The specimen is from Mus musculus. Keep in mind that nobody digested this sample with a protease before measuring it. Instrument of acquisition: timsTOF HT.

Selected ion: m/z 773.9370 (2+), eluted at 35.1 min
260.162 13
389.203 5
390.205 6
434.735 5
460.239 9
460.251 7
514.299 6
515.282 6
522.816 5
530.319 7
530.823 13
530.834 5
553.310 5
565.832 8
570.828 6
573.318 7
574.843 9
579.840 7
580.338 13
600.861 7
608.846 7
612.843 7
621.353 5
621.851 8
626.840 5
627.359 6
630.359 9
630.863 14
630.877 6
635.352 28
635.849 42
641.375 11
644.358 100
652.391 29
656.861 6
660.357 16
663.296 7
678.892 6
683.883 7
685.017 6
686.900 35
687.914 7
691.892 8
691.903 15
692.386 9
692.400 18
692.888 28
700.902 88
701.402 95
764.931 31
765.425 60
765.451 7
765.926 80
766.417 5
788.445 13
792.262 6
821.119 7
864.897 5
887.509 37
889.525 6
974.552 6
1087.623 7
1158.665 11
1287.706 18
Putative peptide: QDIRKFVSLAELQ (confidence 0.99)
Modifications: none; Elemental formula: C69H115N19O21; Error: +5.1 ppm; Explained intensity: 68%; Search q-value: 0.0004; Taxon: Mus musculus; Precursor neutral mass: 1545.859 Da
Peak assignments: y2 (260.162), y3 (389.203), y4 (460.239), b10-H2O++ (570.828), y5 (573.318), b10++ (579.840), b11-H2O++ (635.352), b11-NH3++ (635.849), b5 (641.375), b11++ (644.358), y11++ (652.391), y6 (660.357), b12-H2O++ (691.892), b12-NH3++ (692.386), b12++ (700.902), y12-NH3++ (701.402), precursor-H2O++ (764.931), precursor-NH3++ (765.425), precursor-NH3++ iso1 (765.926), b6 (788.445), b7 (887.509), b8 (974.552), b9 (1087.623), b10 (1158.665), b11 (1287.706)